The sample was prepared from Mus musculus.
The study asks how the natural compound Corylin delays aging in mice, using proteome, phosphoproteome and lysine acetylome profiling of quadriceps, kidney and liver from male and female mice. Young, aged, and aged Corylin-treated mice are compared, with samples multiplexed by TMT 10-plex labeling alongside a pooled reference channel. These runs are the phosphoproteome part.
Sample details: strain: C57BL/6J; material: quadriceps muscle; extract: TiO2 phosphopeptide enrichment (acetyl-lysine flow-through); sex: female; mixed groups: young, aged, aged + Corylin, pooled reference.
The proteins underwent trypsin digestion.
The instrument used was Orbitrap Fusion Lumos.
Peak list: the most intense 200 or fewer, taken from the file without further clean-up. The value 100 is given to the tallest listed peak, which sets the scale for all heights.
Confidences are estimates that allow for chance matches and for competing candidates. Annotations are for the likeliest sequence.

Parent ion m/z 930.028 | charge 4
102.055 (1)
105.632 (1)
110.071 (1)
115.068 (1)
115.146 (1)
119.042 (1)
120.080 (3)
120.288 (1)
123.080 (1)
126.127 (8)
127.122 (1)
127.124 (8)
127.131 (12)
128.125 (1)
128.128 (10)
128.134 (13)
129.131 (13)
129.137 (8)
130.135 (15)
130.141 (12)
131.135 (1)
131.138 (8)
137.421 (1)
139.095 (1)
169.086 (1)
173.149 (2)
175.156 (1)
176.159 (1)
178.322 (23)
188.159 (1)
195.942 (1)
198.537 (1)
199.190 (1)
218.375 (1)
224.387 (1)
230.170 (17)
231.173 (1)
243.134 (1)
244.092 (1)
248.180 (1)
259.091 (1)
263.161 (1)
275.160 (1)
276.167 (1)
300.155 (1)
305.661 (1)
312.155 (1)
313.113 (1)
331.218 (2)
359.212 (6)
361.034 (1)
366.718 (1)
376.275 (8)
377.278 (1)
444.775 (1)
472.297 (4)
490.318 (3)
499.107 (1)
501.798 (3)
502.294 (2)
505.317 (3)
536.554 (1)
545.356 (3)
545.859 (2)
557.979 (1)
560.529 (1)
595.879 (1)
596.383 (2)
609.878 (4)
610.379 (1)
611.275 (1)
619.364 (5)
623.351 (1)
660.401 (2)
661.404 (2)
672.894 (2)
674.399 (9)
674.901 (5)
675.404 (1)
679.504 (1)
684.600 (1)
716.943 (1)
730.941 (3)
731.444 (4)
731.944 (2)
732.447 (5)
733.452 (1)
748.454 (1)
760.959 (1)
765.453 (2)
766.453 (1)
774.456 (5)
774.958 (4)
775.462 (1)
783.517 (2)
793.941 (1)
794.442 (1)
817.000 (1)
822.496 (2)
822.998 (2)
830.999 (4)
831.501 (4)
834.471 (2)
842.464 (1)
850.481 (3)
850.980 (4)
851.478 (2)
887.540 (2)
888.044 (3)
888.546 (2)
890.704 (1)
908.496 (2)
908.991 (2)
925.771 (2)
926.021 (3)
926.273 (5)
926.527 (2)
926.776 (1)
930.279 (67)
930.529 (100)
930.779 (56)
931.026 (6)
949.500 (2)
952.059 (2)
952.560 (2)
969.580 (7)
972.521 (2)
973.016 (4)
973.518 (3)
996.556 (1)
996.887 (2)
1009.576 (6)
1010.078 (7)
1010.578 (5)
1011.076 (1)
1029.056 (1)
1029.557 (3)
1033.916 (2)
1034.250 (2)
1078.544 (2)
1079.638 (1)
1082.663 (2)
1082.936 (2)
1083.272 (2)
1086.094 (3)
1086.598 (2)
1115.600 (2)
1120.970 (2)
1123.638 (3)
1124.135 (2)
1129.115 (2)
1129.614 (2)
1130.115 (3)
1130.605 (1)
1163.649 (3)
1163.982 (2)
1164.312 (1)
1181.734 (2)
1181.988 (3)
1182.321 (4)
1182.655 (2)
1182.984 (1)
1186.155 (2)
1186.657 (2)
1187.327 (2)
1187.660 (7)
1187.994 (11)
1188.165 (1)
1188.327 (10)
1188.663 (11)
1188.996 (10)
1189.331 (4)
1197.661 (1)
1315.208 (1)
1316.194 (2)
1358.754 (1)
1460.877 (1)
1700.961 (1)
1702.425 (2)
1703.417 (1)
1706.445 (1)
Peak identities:
376.275,y1
490.318,y2
444.775,y5++
501.798,y6++
793.941,y11++
850.481,y12++
972.521,y14++
1029.056,y15++
1129.115,y17++
359.212,b1
472.297,b2
619.364,b3
732.447,b4
545.356,b5++
609.878,b6++
674.399,b7++
1460.877,b8
730.941,b8++
774.456,b9++
830.999,b10++
887.540,b11++
952.059,b12++
1009.576,b13++
1123.638,b15++
1187.660,b16++
765.453,b9-H2O++
331.218,a1
925.771,prec-NH3++++
102.055,immonium E
120.080,immonium F
230.170,whole tag
126.127,tag reporter
127.122,tag reporter
127.124,tag reporter
127.131,tag reporter
128.125,tag reporter
128.128,tag reporter
128.134,tag reporter
129.131,tag reporter
129.137,tag reporter
130.135,tag reporter
130.141,tag reporter
131.135,tag reporter
131.138,tag reporter
231.173,whole tag iso1
377.278,y1 iso1
502.294,y6++ iso1
545.859,b5++ iso1
610.379,b6++ iso1
674.901,b7++ iso1
675.404,b7++ iso2
731.444,b8++ iso1
731.944,b8++ iso2
733.452,b4 iso1
774.958,b9++ iso1
775.462,b9++ iso2
794.442,y11++ iso1
831.501,b10++ iso1
850.980,y12++ iso1
851.478,y12++ iso2
888.044,b11++ iso1
888.546,b11++ iso2
926.021,prec-NH3++++ iso1
926.273,prec-NH3++++ iso2
926.527,prec-NH3++++ iso3
952.560,b12++ iso1
973.016,y14++ iso1
973.518,y14++ iso2
1010.078,b13++ iso1
1010.578,b13++ iso2
1011.076,b13++ iso3
1029.557,y15++ iso1
1124.135,b15++ iso1
1129.614,y17++ iso1
1130.115,y17++ iso2
1188.165,b16++ iso1
Rank 1: (tmt)-ELFLK(tmt)EEISLLEDLN(deam)QVIENRLENK(tmt)
Conf.: about even, 40%
Other possibilities: (tmt)-ELFLK(tmt)EEISLLEDLNQVIEN(deam)RLENK(tmt) (less likely, 20%); (tmt)-ELFLK(tmt)EEISLLEDLNQ(deam)VIENRLENK(tmt) (less likely, 20%); (tmt)-ELFLK(tmt)EEISLLEDLNQVIENRLEN(deam)K(tmt) (less likely, 10%)
From protein: Sarcalumenin (Srl, Q7TQ48)
Observed mass: 3716.083 Da